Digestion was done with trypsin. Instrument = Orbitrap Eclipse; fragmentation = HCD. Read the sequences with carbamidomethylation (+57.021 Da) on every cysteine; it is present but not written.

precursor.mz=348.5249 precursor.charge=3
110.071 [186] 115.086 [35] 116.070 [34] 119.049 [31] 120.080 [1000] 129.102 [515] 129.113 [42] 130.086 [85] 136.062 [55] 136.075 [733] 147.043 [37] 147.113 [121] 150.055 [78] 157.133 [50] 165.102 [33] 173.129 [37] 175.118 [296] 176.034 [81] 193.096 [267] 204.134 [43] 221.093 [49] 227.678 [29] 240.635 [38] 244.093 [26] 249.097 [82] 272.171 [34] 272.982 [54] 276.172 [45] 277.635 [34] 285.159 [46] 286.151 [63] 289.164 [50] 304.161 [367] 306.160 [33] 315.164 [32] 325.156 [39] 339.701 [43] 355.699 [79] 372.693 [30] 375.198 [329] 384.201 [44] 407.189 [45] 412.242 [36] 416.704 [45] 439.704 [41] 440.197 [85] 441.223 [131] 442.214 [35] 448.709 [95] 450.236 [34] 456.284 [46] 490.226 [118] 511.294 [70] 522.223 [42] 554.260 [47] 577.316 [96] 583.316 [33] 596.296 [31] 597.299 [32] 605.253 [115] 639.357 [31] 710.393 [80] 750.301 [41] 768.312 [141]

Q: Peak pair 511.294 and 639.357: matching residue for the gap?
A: A difference of 128.063 is observed; it matches glutamine (Q), residue mass 128.059.

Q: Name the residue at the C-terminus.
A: Lysine, symbol K.

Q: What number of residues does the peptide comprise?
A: 9 residues long.

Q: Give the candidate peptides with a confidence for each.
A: GYIAQHLNK
Confidence: confident
Other contenders: none in contention

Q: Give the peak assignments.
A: [(110.071, "imm. H"), (129.102, "y1-H2O"), (130.086, "y1-NH3"), (136.075, "imm. Y"), (147.113, "y1"), (193.096, "a2"), (221.093, "b2"), (355.699, "y6²⁺"), (412.242, "y7²⁺"), (511.294, "y4"), (639.357, "y5"), (710.393, "y6")]
Likely interfering peptide: FKYDDAER/3 at m/z 348.50, with y1 175.118, b2 276.172, y2 304.161, y3 375.198, y4 490.226, b4 554.260, y5 605.253, y6 768.312